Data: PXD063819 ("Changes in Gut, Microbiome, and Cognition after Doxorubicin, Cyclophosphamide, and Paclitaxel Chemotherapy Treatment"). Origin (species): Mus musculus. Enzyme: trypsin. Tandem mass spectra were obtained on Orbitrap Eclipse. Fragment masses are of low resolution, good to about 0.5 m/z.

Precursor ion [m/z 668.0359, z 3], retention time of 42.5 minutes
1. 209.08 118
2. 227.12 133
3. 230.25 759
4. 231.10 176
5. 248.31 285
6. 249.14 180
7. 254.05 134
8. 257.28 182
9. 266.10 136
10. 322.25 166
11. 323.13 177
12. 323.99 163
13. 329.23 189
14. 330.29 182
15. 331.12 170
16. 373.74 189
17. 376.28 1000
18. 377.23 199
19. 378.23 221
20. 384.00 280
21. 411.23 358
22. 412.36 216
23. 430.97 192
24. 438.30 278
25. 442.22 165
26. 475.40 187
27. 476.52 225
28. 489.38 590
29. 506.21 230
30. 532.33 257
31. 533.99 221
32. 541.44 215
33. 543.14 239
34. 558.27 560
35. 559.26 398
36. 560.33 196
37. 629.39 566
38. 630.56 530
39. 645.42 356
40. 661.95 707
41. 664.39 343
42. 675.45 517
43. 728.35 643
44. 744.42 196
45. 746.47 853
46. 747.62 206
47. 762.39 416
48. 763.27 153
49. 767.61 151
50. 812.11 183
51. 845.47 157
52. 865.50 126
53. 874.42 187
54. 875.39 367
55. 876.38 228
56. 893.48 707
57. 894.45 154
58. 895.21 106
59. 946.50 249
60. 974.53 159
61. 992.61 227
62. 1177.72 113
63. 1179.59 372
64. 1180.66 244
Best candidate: (tmt)-NSTLTFVTM(ox)SGELK(tmt) - confident, 99%
PTMs: a TMT 6/10/11-plex tag on the N-terminus, oxidation on M9 and a TMT 6/10/11-plex tag on K14
Share of listed intensity explained: 38%
Cleavages seen: 9 of 13
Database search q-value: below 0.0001
Observed mass: 2001.086 Da
Residues whose order the peaks leave open: N1-T3, T8-M9, G11-E12
Peak assignments: y1 at 376.28; y1 M+1 at 377.23; y2 at 489.38; b3 at 532.33; b4 at 645.42; prec-H2O+++ at 661.95; b10++ at 664.39; y4 at 675.45; y5-H2O at 744.42; b5 at 746.47; b5 M+1 at 747.62; y5 at 762.39; y5 M+1 at 763.27; a6 at 865.50; b6 at 893.48; b6 M+1 at 894.45; b7-H2O at 974.53; b7 at 992.61